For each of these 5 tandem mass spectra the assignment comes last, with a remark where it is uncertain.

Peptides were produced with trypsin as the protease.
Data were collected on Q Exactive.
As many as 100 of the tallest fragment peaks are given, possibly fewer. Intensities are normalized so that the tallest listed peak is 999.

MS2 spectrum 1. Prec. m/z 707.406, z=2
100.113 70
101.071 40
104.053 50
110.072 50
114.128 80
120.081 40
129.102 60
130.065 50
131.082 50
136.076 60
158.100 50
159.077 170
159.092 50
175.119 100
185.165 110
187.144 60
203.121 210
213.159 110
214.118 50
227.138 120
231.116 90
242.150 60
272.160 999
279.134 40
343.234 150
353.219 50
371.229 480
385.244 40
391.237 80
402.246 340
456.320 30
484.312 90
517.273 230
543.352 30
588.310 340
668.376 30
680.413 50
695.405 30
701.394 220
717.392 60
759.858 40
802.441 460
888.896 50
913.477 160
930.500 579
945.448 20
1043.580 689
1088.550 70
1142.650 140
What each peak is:
  175.12 y1 +R
  402.25 y4 +GAV
  517.27 y5 +N[+0.9840]
  588.31 y6 +A
  701.39 y7 +L
  802.44 y8 +T
  930.50 y9 +Q
  1043.58 y10 +I
  1142.65 y11 +V
  159.08 b2 +SA
  272.16 b3 +L
  371.23 b4 +V
  484.31 b5 +I
  913.48 y9-NH3
  353.22 b4-H2O
  695.41 b7-H2O
  131.08 a2
  343.23 a4
  456.32 a5
  185.17 LV-CO internal
  213.16 LV internal
  242.15 IQ internal
  101.07 immonium Q
ID: SALVIQTLAN[+0.9840]GAVR (firm)

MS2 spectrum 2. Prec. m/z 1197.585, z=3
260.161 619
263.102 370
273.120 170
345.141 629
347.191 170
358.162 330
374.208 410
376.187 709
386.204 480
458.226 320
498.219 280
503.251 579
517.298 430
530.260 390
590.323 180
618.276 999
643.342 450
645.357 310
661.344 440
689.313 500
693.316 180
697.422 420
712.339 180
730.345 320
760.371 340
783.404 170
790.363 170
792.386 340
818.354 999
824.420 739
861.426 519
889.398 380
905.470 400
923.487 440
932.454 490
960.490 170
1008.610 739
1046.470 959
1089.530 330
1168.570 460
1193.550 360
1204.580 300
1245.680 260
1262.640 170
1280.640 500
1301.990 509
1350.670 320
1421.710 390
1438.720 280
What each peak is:
  260.16 y2 +QL
  347.19 y3 +S
  517.30 y5 +LG
  645.36 y6 +Q
  861.43 y8 +TD
  960.49 y9 +V
  263.10 b2 +FD
  376.19 b3 +L
  590.32 b5 +LT
  824.42 b7 +AY
  923.49 b8 +V
  1280.64 b11 +DEL
  1438.72 b13 +SA
  386.20 y4-H2O
  1204.58 y11-H2O
  643.34 b6-H2O
  905.47 b8-H2O
  1262.64 b11-H2O
  273.12 GSQ internal
  345.14 TDQ internal
  358.16 DEL internal
  374.21 PYL internal
  458.23 TDQL internal
  503.25 PYLE internal
  618.28 PYLED internal
  689.31 PYLEDA internal
ID: FDLLTAYVDELSAPYLEDAEIDFVTDQLGSQL (good)

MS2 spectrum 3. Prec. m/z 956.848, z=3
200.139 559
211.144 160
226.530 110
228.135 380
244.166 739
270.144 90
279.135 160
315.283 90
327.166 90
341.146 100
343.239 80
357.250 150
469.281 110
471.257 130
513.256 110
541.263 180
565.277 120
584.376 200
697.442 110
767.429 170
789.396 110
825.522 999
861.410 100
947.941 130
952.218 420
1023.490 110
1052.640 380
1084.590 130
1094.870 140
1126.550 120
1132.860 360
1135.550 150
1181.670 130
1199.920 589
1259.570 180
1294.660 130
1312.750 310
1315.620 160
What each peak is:
  244.17 y4++
  584.38 y5 +P
  825.52 y7 +IQ
  1052.64 y10 +IGG
  565.28 b10++
  1259.57 b11-NH3
  228.14 IGG internal
ID: EEFEAGIKQPFSNTHVIGGIQPNLLK picked at isotope +2 (tentative)

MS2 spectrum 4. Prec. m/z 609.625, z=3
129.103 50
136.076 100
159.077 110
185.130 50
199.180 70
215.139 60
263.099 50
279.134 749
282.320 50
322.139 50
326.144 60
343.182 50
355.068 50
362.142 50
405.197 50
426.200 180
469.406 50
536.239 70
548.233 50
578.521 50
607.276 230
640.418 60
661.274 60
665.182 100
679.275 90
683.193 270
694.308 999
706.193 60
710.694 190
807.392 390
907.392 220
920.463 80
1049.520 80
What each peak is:
  405.20 y3 +EEK
  536.24 y4 +M
  607.28 y5 +A
  694.31 y6 +S
  807.39 y7 +I
  1049.52 y9 +EL
  679.28 b6
  907.39 b8 +VE
  129.10 y1-H2O
  661.27 b6-H2O
  159.08 SA internal
ID: M[+15.9949]SVMDVVELISAMEEK (tentative); or MSVM[+15.9949]DVVELISAMEEK (tentative)

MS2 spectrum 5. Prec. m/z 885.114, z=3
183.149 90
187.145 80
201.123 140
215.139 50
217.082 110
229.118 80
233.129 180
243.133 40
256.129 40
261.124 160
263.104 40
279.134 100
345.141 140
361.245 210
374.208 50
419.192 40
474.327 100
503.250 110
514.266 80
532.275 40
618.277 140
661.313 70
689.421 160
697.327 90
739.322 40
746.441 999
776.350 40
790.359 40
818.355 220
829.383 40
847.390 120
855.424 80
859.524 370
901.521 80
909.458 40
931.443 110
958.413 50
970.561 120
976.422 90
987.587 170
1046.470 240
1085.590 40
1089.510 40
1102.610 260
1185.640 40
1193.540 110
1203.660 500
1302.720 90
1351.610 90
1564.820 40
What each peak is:
  361.25 y3 +TLK
  474.33 y4 +L
  689.42 y6 +SQ
  746.44 y7 +G
  859.52 y8 +L
  987.59 y9 +Q
  1102.61 y10 +D
  1203.66 y11 +T
  1302.72 y12 +V
  1564.82 y14 +DF
  256.13 b3 +SAP
  419.19 b4 +Y
  532.28 b5 +L
  661.31 b6 +E
  776.35 b7 +D
  847.39 b8 +A
  976.42 b9 +E
  1089.51 b10 +I
  1351.61 b12 +DF
  970.56 y9-NH3
  1085.59 y10-NH3
  1185.64 y11-H2O
  514.27 b5-H2O
  829.38 b8-H2O
  958.41 b9-H2O
  187.15 LT-CO internal
  201.12 VT internal
  215.14 LT internal
  217.08 TD internal
  229.12 ID internal
  233.13 PY-CO internal
  243.13 LE internal
  261.12 PY internal
  263.10 DF internal
  345.14 TDQ internal
  374.21 PYL internal
  503.25 PYLE internal
  618.28 PYLED internal
ID: SAPYLEDAEIDFVTDQLGSQLTLK (firm)